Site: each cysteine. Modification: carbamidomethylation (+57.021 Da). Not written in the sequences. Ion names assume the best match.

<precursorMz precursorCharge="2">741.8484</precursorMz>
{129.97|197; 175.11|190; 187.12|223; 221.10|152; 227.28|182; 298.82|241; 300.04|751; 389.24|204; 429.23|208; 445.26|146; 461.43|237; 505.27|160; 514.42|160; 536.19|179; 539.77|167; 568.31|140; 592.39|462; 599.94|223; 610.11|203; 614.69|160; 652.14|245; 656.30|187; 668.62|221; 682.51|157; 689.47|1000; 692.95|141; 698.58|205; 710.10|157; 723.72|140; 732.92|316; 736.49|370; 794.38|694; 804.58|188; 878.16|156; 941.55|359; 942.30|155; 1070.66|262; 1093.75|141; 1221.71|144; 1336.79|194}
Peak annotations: 187.12 is b2, 300.04 is b3, 461.43 is y4, 514.42 is a5, 536.19 is y9++, 592.39 is y5, 689.47 is y6, 732.92 is parent-H2O++, 794.38 is b7, 804.58 is y7, 941.55 is y8, 1070.66 is y9, 1093.75 is b10, 1221.71 is b11, 1336.79 is b12
Peptide call: GEILEHDPMAQDK
Probability: 0.99
Modified residues: none; Intensity explained: 53%; From protein: Small ribosomal subunit protein uS3 (rpsC, A0A1S1P4Z3); Residues: 205-217; Protein's organism: Methylorubrum extorquens; Precursor neutral mass: 1481.682 Da

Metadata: In terms of species, the sample is from Methylorubrum extorquens PA1. Sample conditions: strain: PA1; material: bacterial cells. Protein cleavage by trypsin. The instrument in this experiment was Orbitrap Fusion; ions were fragmented by HCD. Fragment masses are of low resolution, good to about 0.5 m/z.